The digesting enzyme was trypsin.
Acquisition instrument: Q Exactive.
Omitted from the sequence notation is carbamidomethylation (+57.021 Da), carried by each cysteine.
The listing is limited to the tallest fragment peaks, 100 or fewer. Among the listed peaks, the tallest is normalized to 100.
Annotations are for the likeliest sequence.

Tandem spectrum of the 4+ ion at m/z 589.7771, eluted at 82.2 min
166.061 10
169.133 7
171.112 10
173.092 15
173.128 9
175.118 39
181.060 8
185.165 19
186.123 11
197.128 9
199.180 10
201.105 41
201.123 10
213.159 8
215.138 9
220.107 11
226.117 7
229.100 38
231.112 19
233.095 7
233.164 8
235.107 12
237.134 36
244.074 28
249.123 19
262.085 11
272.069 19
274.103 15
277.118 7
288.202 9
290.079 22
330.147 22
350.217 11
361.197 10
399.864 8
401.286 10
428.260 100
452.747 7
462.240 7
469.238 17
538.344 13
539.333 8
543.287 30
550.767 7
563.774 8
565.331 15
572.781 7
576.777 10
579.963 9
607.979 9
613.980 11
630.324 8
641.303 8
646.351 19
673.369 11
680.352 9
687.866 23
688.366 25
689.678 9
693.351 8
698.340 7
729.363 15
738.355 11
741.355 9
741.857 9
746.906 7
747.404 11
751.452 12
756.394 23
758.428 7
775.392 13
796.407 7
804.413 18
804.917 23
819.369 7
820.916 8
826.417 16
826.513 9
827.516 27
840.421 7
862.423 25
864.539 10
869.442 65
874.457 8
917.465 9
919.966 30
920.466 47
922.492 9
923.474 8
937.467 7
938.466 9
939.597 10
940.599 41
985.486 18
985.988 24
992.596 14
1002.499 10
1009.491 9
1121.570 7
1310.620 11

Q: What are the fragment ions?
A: 175.118 y1, 186.123 y3++, 262.085 a2, 272.069 b2-H2O, 290.079 b2, 330.147 PMT internal, 428.260 y4, 462.240 y8++, 543.287 y5, 579.963 y15+++, 687.866 y12++, 688.366 y12++ isotope, 689.678 y18+++, 729.363 y6, 756.394 y13++, 820.916 y14++, 826.417 y7, 869.442 y15++, 919.966 y16++, 920.466 y16++ isotope, 923.474 y8, 985.486 y17++, 985.988 y17++ isotope, 1121.570 y10

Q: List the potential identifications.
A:
1) ECPMTPEHPRPTPPWDGPVR (confidence 0.99)
Likely also present: SADFSEHQLNVHLLR/3 at m/z 589.30, with 274.103 b3, 288.202 y2, 401.286 y3, 538.344 y4, 751.452 y6, 864.539 y7, 992.596 y8